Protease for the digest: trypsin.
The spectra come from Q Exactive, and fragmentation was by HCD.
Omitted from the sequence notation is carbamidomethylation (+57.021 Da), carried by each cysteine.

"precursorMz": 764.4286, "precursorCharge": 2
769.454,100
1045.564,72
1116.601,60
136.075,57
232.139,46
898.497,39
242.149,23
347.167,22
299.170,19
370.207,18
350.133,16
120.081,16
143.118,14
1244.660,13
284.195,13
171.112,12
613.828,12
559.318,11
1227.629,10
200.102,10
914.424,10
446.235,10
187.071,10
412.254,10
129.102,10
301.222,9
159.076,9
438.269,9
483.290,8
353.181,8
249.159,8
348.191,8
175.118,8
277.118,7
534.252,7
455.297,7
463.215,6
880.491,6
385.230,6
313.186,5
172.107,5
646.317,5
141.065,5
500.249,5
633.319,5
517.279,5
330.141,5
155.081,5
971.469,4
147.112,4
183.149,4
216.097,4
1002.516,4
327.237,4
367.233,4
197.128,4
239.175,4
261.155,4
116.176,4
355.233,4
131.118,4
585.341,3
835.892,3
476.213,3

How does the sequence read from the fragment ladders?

Precursor: m/z 764.4286; charge: 2+; neutral mass: 1526.843 Da.

y ladder, read from the C-terminal end, beginning with water plus a proton (19.018):
y1 175.118: +156.100 = R
y2 232.139: +57.021 = G
y3 347.167: +115.028 = D
y4 446.235: +99.068 = V
y5 559.318: +113.083 = L/I
y7 769.454: +210.136 = a gap, perhaps L/I + P
y8 898.497: +129.043 = E
y9 1045.564: +147.067 = F
y10 1116.601: +71.037 = A
y11 1244.660: +128.059 = Q
From the final y ion to the full peptide (MH+): 283.19 = a gap that this step does not resolve

b ladder, starting at 1.007 for a proton, read from the N-terminus:
b2 171.112: +170.105 = a gap, perhaps A + V, or G + L/I
b3 284.195: +113.083 = L/I
b4 412.254: +128.059 = Q
b5 483.290: +71.036 = A

Sequence with mass gaps: [170.105 Da]LQAFE[210.136 Da]LVDGR. Leu and Ile weigh the same, so both are written L.

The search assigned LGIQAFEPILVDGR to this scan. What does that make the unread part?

- LG: calculated 170.106, observed 170.105
- PI: calculated 210.137, observed 210.136
The peptide's calculated mass is 1526.846 Da.

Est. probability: 99%
Assignments: y1 +R = 175.118; y2 +G = 232.139; y3 +D = 347.167; y4 +V = 446.235; y5 +L = 559.318; y7 +PI = 769.454; y7++ = 385.230; y8 +E = 898.497; y9 +F = 1045.564; y10 +A = 1116.601; y11 +Q = 1244.660; b2 +LG = 171.112; b3 +I = 284.195; b4 +Q = 412.254; b5 +A = 483.290; y3-NH3 = 330.141; y8-H2O = 880.491; y11-NH3 = 1227.629; y11-H2O++ = 613.828; a2 = 143.118; a5 = 455.297; internal QA-CO = 172.107; internal QA = 200.102; internal IQ = 242.149; internal FE = 277.118; internal GIQ = 299.170; internal IQA = 313.186; internal GIQA = 370.207; internal QAFE = 476.213; F immonium = 120.081